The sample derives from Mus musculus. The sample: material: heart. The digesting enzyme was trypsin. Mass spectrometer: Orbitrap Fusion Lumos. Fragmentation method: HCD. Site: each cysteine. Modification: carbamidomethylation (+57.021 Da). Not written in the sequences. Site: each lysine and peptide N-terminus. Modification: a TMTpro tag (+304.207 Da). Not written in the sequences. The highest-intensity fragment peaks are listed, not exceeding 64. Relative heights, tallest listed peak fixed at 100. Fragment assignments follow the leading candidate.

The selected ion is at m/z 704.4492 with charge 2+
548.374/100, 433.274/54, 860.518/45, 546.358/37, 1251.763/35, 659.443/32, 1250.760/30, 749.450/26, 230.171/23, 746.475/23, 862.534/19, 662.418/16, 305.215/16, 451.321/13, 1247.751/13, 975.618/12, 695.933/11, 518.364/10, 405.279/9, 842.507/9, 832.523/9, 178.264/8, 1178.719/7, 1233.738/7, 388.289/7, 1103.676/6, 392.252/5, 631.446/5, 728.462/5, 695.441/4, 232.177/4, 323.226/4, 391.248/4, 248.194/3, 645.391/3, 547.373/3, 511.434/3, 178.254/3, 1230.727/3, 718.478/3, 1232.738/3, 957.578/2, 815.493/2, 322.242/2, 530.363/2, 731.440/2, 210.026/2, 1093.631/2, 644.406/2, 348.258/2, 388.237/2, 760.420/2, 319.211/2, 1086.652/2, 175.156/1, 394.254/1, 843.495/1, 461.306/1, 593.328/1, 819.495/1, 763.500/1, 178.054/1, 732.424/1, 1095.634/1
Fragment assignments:
ion	m/z
y1 +K	451.321
y2 +P	548.374
y3 +N	662.418
y4 +S	749.450
y5 +L	862.534
y6 +I	975.618
b1 +Q	433.274
b2 +I	546.358
b3 +L	659.443
b4 +S	746.475
b5 +N	860.518
b6 +P	957.578
y2-18	530.363
y3-18	644.406
y3-17	645.391
y4-18	731.440
y4-17	732.424
b4-18	728.462
b5-18	842.507
b5-17	843.495
a1	405.279
a2	518.364
a3	631.446
a4	718.478
a5	832.523
p-18^2+	695.441
p-17^2+	695.933
tag ion	305.215
Candidates, best first:
- QILSNPK | uncertain
- QLLSNPK | uncertain
These differ only by I and L, which have the same mass.
Measured neutral mass: 1406.884 Da